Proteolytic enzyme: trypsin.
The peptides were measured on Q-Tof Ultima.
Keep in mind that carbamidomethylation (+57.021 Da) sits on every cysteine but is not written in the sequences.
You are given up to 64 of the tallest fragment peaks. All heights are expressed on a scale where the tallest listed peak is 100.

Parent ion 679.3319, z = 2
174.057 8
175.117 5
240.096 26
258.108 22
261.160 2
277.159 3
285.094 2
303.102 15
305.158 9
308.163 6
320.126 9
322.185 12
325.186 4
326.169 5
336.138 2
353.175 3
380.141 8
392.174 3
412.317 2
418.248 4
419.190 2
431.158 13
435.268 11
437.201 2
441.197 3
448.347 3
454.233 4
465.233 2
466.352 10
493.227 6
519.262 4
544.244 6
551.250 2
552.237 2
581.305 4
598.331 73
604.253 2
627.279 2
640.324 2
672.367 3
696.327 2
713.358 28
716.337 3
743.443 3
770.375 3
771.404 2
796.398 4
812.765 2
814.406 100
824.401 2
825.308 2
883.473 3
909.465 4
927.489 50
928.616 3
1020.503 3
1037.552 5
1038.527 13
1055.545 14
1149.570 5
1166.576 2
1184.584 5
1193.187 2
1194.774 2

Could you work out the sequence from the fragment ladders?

The precursor ion (m/z 679.3319, charge 2+) has a neutral mass of 1356.649 Da.

y series, C-terminal residue first, counted from water plus a proton (19.018):
y1 175.117: +156.099 = R
y2 322.185: +147.068 = F
y3 435.268: +113.083 = L/I
y4 598.331: +163.063 = Y
y5 713.358: +115.027 = D
y6 814.406: +101.048 = T
y7 927.489: +113.083 = L/I
y8 1055.545: +128.056 = Q
y9 1184.584: +129.039 = E
Mass difference, last y ion to MH+: 173.07 = M with the terminal +42.01

Starting from a proton (1.007), the b series reads from the N-terminus:
b1 174.057: +173.050 = M with the terminal +42.01
b2 303.102: +129.045 = E
b3 431.158: +128.056 = Q
b4 544.244: +113.086 = L/I

The assignment is (ac)-MEQITDYLFR, and calculation gives its mass as 1356.638 Da. These steps cannot tell L from I.

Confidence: 0.99
Annotation: 175.117 -> y1, 322.185 -> y2, 435.268 -> y3, 598.331 -> y4, 713.358 -> y5, 814.406 -> y6, 927.489 -> y7, 1055.545 -> y8, 1184.584 -> y9, 174.057 -> b1, 303.102 -> b2, 431.158 -> b3, 544.244 -> b4, 305.158 -> y2-NH3, 581.305 -> y4-NH3, 696.327 -> y5-NH3, 796.398 -> y6-H2O, 1038.527 -> y8-NH3, 1166.576 -> y9-H2O, 627.279 -> b5-H2O, 240.096 -> internal-EQ-H2O, 258.108 -> internal-EQ, 261.160 -> internal-LF, 380.141 -> internal-TDY, 493.227 -> internal-ITDY